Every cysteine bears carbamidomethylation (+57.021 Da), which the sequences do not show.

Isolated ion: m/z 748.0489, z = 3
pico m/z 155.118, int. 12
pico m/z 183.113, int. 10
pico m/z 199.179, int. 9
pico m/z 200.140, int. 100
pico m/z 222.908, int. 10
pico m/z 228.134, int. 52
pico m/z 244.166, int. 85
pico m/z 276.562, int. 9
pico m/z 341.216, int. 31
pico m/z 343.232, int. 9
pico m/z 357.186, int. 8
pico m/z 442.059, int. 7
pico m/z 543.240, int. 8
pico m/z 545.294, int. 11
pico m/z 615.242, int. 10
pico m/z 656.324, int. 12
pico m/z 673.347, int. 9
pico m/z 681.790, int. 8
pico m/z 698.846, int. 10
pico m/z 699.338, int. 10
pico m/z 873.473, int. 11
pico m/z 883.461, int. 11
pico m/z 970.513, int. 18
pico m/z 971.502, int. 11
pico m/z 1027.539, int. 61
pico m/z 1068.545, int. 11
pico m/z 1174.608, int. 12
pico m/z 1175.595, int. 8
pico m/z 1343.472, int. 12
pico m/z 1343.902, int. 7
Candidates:
#1 NILLDANENAFGPSLQSDVPK [confident]
Monoisotopic mass: 2241.1277 Da | Error: -1.3 ppm | Intensity explained: 74% | Protein match: histidinol-phosphate transaminase (BJF96_g3413, A0A2J8D7P3) | Location: 33-53
Fragment matches:
* 200.140 = a2
* 228.134 = b2
* 244.166 = y2
* 341.216 = b3
* 343.232 = y3
* 545.294 = y5
* 656.324 = y6-NH3
* 673.347 = y6
* 873.473 = y8
* 883.461 = b8
* 970.513 = y9
* 1027.539 = y10
* 1068.545 = b10
* 1174.608 = y11

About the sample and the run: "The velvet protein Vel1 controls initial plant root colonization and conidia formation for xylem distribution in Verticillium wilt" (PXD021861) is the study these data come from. The biological material was derived from Verticillium dahliae JR2. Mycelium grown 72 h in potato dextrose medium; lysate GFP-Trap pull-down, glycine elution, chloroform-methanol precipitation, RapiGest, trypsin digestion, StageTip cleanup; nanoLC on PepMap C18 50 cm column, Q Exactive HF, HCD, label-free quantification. Sample details: strain: JR2; material: mycelium; medium: potato dextrose medium; time: 72 h growth; extract: GFP-Trap affinity pull-down. Digestion was done with trypsin. Analysis was carried out on Q Exactive HF. Note that fragments of known charge are reported as if singly charged.